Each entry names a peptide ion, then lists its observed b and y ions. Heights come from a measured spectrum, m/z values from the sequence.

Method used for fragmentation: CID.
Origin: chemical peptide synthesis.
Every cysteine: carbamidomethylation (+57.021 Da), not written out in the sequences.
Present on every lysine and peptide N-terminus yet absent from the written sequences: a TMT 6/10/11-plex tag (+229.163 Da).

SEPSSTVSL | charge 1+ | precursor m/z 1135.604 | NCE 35
1. '917.478': 1000 (b7)
2. '818.409': 640 (b6)
3. '1004.510': 620 (b8)
4. '446.245': 510 (b2)
5. '717.362': 200 (b5)
6. '690.367': 160 (y7)
7. '630.330': 130 (b4)
8. '819.409': 50 (y8)
9. '543.298': 30 (b3)
10. '317.202': 10 (b1)

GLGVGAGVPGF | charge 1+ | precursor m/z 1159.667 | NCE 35
1. '840.514': 1000 (b8)
2. '741.446': 520 (b7)
3. '556.366': 140 (b4)
4. '684.424': 140 (b6)
5. '613.387': 90 (b5)
6. '457.297': 80 (b3)
7. '400.276': 40 (b2)
8. '994.588': 20 (b10)

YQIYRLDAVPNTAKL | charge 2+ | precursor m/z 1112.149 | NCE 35
1. '1181.652': 1000 (b7)
2. '872.540': 970 (y6)
3. '1042.646': 610 (y8)
4. '1351.757': 600 (b9)
5. '1046.601': 510 (b14++)
6. '1252.689': 190 (b8)
7. '953.541': 120 (b5)
8. '971.609': 100 (y7)
9. '489.360': 80 (y2)
10. '560.397': 70 (y3)
11. '1734.938': 70 (b13)
12. '634.376': 60 (b3)
13. '1066.625': 60 (b6)
14. '521.292': 50 (b2)
15. '661.445': 50 (y4)
16. '797.440': 50 (b4)
17. '1157.673': 50 (y9)
18. '1270.757': 50 (y10)
19. '713.933': 40 (y11++)
20. '852.006': 40 (y13++)
21. '916.036': 40 (y14++)
22. '393.234': 30 (b1)
23. '775.488': 30 (y5)
24. '867.972': 30 (b13++)
25. '1562.853': 30 (b11)
26. '1663.901': 30 (b12)
27. '591.329': 20 (b7++)
28. '724.909': 20 (b10++)
29. '781.930': 20 (b11++)
30. '795.464': 20 (y12++)
31. '1426.858': 20 (y11)
32. '1589.921': 20 (y12)
33. '521.827': 10 (y8++)
34. '676.382': 10 (b9++)
35. '1448.810': 10 (b10)
36. '1703.005': 10 (y13)
37. '1831.064': 10 (y14)

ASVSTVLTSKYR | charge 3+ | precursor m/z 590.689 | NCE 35
1. '798.474': 1000 (b11++)
2. '675.387': 483 (b5)
3. '716.942': 483 (b10++)
4. '774.456': 483 (b6)
5. '735.430': 414 (y11++)
6. '883.520': 276 (y5)
7. '548.340': 241 (y7++)
8. '642.380': 241 (y9++)
9. '996.604': 241 (y6)
10. '388.239': 207 (b2)
11. '498.806': 207 (y6++)
12. '574.340': 207 (b4)
13. '691.914': 207 (y10++)
14. '782.472': 207 (y4)
15. '487.308': 172 (b3)
16. '301.207': 138 (b1)
17. '442.264': 138 (y5++)
18. '887.540': 138 (b7)
19. '175.119': 103 (y1)
20. '338.182': 69 (y2)
21. '391.740': 69 (y4++)
22. '695.440': 69 (y3)
23. '1095.672': 69 (y7)
24. '1283.752': 69 (y9)
25. '598.864': 34 (y8++)
26. '988.588': 34 (b8)